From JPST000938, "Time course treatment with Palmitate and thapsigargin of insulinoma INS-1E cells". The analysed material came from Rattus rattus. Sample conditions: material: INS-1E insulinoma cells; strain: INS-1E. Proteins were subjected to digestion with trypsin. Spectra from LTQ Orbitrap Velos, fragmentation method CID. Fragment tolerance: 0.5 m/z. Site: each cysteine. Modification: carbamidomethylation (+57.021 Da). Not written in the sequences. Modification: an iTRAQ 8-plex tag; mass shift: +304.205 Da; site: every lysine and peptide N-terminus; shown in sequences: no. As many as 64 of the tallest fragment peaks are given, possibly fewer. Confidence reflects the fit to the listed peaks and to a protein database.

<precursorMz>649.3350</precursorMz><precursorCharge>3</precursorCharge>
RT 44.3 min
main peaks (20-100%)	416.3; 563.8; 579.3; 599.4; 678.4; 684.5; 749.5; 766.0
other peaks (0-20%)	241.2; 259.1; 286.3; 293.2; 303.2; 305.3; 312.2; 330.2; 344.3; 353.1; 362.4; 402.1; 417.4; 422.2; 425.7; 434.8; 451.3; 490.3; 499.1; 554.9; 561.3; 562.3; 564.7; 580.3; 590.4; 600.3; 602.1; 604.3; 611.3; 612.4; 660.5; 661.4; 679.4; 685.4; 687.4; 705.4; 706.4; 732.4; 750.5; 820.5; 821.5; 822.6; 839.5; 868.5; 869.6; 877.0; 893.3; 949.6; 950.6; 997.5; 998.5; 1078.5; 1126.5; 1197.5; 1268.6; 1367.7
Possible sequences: {"GQNTYEEAAVYIQR": "confident, 99%"}
Chemical formula: C78[13C]7H132N23[15N]O28
Calculated mass: 1944.9848 Da
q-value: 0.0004
From protein: Guanine nucleotide-binding protein G(z) subunit alpha (Gnaz, P19627)
Stretches of unproven order: G1-Q2, Q13-R14
Interpreted peaks: 303.2 is y2, 416.3 is y3, 417.4 is y3 M+1, 490.3 is b2, 554.9 is b7-H2O++, 561.3 is y4-H2O, 562.3 is y4-NH3, 563.8 is b7++, 579.3 is y4, 580.3 is y4 M+1, 590.4 is b8-H2O++, 599.4 is b8++, 604.3 is b3, 678.4 is y5, 679.4 is y5 M+1, 684.5 is b10++, 687.4 is b4-H2O, 705.4 is b4, 706.4 is b4 M+1, 732.4 is y6-NH3, 749.5 is y6, 750.5 is y6 M+1, 766.0 is b11++, 820.5 is y7, 821.5 is y7 M+1, 822.6 is b12++, 868.5 is b5, 869.6 is b5 M+1, 949.6 is y8, 950.6 is y8 M+1, 997.5 is b6, 998.5 is b6 M+1, 1078.5 is y9, 1126.5 is b7, 1197.5 is b8, 1268.6 is b9, 1367.7 is b10